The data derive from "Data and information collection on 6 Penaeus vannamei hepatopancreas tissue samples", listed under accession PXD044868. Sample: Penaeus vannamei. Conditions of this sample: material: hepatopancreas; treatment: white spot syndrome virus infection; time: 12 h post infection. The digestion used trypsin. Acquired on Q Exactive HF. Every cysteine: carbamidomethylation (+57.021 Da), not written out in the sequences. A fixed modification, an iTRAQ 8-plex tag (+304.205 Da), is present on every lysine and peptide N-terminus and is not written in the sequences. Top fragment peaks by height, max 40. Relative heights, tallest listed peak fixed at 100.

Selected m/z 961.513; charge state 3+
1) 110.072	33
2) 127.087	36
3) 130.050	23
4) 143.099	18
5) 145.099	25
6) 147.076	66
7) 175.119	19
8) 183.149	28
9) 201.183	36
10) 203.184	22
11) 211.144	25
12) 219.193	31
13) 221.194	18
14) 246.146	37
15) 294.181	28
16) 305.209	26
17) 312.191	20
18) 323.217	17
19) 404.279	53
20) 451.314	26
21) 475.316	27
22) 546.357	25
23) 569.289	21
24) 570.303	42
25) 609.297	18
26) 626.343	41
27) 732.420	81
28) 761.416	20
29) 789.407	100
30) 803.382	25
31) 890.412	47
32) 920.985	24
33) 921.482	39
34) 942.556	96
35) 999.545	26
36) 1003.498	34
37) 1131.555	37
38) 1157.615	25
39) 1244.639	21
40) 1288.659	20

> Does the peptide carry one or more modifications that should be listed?
No, none to report.

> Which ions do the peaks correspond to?
175.119 = y1+; 609.297 = y5+; 803.382 = y7+; 890.412 = y8+; 1003.498 = y9+; 1131.555 = y10+; 1244.639 = y11+; 404.279 = b1+; 475.316 = b2+; 546.357 = b3+; 732.420 = b5+; 942.556 = b7+; 294.181 = internal PLT-H2O; 312.191 = internal PLT; 110.072 = immonium H

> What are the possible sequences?
VAAGEPLPLTQEQIQLSGHSFEAR
Probability: 99%
Runners-up: none close